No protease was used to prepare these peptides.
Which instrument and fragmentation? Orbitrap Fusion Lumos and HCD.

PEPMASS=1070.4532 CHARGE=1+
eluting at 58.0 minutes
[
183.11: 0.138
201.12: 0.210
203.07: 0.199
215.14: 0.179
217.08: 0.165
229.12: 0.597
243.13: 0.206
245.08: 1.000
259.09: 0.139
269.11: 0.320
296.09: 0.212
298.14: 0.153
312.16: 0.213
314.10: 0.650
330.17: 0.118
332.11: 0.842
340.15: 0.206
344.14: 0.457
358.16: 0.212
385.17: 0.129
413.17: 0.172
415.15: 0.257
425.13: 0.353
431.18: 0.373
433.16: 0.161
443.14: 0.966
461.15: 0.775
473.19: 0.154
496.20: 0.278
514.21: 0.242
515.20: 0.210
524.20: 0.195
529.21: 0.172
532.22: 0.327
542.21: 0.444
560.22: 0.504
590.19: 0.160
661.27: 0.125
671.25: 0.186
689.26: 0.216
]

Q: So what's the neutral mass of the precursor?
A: The neutral mass is 1069.446 Da, from (m/z − 1.00728) × 1.

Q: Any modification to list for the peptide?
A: None to report.

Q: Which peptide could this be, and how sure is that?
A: ESDEVELSY, 99%

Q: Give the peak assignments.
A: 443.14 (b4-H2O), 332.11 (b3), 461.15 (b4), 560.22 (b5), 344.14 (DEV internal), 542.21 (b5-H2O), 431.18 (SDEV internal), 532.22 (a5), 269.11 (y2), 689.26 (b6), 312.16 (ELS-H2O internal), 358.16 (EVE internal), 340.15 (EVE-H2O internal), 671.25 (b6-H2O), 217.08 (b2), 433.16 (a4), 473.19 (DEVE internal), 661.27 (a6), 330.17 (ELS internal)

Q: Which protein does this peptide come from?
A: Heterogeneous nuclear ribonucleoprotein U (HNRNPU, Q00839), residues 413 to 421.

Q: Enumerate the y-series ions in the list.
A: y2.